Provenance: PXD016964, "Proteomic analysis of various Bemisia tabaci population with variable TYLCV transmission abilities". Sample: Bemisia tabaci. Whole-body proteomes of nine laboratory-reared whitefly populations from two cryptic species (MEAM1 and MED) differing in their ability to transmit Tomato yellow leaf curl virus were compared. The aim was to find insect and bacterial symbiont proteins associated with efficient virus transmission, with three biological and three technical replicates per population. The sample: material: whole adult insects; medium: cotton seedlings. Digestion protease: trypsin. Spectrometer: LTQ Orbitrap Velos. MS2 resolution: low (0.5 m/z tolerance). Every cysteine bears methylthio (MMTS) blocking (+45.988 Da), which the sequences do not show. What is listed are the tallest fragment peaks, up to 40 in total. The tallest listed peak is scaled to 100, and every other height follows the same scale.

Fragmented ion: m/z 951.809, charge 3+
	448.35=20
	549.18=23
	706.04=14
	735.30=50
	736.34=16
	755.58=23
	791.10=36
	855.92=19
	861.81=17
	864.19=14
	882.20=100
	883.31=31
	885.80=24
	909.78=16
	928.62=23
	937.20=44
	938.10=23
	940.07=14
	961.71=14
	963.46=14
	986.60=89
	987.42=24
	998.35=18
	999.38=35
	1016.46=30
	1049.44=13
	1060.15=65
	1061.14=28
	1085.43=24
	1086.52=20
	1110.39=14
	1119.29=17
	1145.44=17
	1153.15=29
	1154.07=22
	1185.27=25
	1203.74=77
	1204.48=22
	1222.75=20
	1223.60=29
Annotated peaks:
mz,ion
448.35,y4
549.18,y5
735.30,y6
882.20,y7
928.62,y16^2+
998.35,b9
1085.43,b10
706.04,b13^2+
755.58,b14^2+
791.10,b15^2+
855.92,b16^2+
937.20,b17^2+
986.60,b18^2+
1060.15,b19^2+
1153.15,b20^2+
1203.74,b21^2+
963.46,y8-18
736.34,y6 isotope
883.31,y7 isotope
1086.52,b10 isotope
Peptide call: TPLPLNAQYSPLDVAEYVFWTGDEK
Confidence: probable
PTMs: none
Theoretical neutral mass: 2852.3909 Da
Share of listed intensity explained: 64%
Bonds covered: 11 of 24
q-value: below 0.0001
Protein match: Uncharacterized protein (BEMITA_LOCUS14032, A0A9P0F813)
Protein's organism: Bemisia tabaci